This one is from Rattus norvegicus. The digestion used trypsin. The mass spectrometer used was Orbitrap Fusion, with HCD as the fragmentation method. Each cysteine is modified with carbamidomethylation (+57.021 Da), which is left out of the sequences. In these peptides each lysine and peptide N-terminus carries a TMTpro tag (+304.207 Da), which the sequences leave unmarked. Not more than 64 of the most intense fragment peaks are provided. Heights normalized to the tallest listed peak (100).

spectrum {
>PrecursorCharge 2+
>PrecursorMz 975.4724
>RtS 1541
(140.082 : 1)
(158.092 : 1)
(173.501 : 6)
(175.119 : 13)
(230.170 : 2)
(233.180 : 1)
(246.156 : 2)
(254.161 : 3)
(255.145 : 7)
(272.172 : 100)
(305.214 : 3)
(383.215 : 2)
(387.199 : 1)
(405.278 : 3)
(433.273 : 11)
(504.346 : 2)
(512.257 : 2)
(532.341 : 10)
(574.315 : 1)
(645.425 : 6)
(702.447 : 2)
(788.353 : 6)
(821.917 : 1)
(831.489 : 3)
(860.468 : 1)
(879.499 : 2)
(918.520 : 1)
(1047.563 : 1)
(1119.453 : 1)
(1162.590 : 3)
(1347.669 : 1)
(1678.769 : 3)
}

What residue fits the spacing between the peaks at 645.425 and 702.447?
gap=57.022; residue=glycine (G); residue mass=57.021

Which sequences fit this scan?
QVLGESEDGQTDDPR (99%)

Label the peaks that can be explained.
- 272.17: y2
- 175.12: y1
- 433.27: b1
- 532.34: b2
- 255.15: y2-NH3
- 788.35: y7
- 645.43: b3
- 254.16: y2-H2O
- 831.49: b5
- 1678.77: b13
- 1162.59: b8
- 305.21: whole tag
- 405.28: a1
- 504.35: a2
- 702.45: b4
- 918.52: b6
- 158.09: y1-NH3
- 1047.56: b7
- 1119.45: y10
- 1347.67: b10
- 387.20: y3

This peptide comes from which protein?
RCG45278, isoform CRA_a (Jcad, A6K9F8), residues 659 to 673.

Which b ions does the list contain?
b1, b2, b3, b4, b5, b6, b7, b8, b10 and b13.